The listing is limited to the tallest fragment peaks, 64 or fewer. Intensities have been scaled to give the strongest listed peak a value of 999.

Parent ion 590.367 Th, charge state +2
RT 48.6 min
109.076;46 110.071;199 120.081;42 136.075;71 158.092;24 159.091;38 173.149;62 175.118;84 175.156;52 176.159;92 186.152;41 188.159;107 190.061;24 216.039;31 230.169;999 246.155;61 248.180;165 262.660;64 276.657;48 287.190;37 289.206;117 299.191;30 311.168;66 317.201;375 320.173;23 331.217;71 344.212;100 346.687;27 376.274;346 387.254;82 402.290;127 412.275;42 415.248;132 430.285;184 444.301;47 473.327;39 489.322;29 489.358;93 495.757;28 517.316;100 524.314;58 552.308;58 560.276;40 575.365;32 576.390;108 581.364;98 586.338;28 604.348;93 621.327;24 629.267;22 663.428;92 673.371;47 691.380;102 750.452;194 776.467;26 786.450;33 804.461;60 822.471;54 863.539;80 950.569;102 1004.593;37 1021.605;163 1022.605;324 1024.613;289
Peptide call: (tmt)-SISSSLK(tmt)
Confidence in the match: 95%
Theoretical neutral mass: 1178.7276 Da
Bond coverage: 6 of 6
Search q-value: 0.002
Neutral mass: 1178.719 Da
Stretches of unproven order: none
Annotation:
109.076;46[?] 110.071;199[?] 120.081;42[?] 136.075;71[?] 158.092;24[?] 159.091;38[?] 173.149;62[?] 175.118;84[?] 175.156;52[?] 176.159;92[?] 186.152;41[?] 188.159;107[?] 190.061;24[?] 216.039;31[?] 230.169;999[cleaved tag] 246.155;61[?] 248.180;165[?] 262.660;64[?] 276.657;48[?] 287.190;37[?] 289.206;117[a1] 299.191;30[?] 311.168;66[?] 317.201;375[b1] 320.173;23[?] 331.217;71[?] 344.212;100[?] 346.687;27[?] 376.274;346[y1] 387.254;82[?] 402.290;127[a2] 412.275;42[b2-H2O] 415.248;132[?] 430.285;184[b2] 444.301;47[?] 473.327;39[?] 489.322;29[a3] 489.358;93[y2] 495.757;28[?] 517.316;100[b3] 524.314;58[?] 552.308;58[?] 560.276;40[?] 575.365;32[?] 576.390;108[y3] 581.364;98[precursor-H2O 2+] 586.338;28[b4-H2O] 604.348;93[b4] 621.327;24[?] 629.267;22[?] 663.428;92[y4] 673.371;47[b5-H2O] 691.380;102[b5] 750.452;194[y5] 776.467;26[a6] 786.450;33[b6-H2O] 804.461;60[b6] 822.471;54[?] 863.539;80[y6] 950.569;102[?] 1004.593;37[?] 1021.605;163[?] 1022.605;324[?] 1024.613;289[?]

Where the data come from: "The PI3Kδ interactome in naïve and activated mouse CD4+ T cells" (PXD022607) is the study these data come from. Source species: Mus musculus. Experimental condition: material: CD4+ T cell blasts; extract: streptavidin affinity purification; mixed: p110δ-AviTag vs control pull-down, unstimulated vs TCR-stimulated. Protease for the digest: trypsin. Recorded with HCD fragmentation (instrument: Q Exactive Plus).